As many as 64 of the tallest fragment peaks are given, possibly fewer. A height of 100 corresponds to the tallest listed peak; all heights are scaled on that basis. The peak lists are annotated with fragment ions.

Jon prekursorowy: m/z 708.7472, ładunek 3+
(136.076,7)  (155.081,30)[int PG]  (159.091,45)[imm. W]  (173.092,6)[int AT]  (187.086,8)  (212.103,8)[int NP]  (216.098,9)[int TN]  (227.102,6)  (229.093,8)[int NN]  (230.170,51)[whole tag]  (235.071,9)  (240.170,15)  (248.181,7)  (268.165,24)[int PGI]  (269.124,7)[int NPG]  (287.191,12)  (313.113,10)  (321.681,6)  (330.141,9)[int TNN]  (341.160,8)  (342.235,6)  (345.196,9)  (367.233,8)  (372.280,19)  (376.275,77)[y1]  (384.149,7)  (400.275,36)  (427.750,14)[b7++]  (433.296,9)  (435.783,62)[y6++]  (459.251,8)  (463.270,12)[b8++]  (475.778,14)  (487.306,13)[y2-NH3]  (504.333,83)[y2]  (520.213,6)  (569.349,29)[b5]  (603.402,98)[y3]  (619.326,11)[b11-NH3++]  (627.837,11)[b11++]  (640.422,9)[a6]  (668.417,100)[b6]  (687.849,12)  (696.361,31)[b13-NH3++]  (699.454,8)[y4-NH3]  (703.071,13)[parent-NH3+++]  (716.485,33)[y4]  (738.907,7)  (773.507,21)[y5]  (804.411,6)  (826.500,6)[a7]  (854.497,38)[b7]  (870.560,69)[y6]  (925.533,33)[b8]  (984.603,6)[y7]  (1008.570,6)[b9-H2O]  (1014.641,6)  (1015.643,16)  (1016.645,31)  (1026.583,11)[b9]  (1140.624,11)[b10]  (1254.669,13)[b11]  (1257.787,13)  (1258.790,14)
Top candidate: VREAIVWATNNPGIVQK(+229.16), 0.90
Formula: C93[13C]4H159N26[15N]O26 | Calculated mass: 2123.2054 Da | Share of listed intensity explained: 76% | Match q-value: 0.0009 | Protein: ABC transporter substrate-binding protein (DQK91_19555, A0A6P1ZEQ2) | Taxon: Oceanidesulfovibrio marinus | Neutral mass: 2123.220 Da | Residues the ladder does not order: V1-I5

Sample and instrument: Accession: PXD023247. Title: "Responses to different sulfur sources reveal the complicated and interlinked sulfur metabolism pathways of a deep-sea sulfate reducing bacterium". Organism of origin: Oceanidesulfovibrio marinus. Recorded for this sample: run type: fraction series; strain: CS1; material: cells. The sample was digested using trypsin. Acquired on Q Exactive Plus with HCD.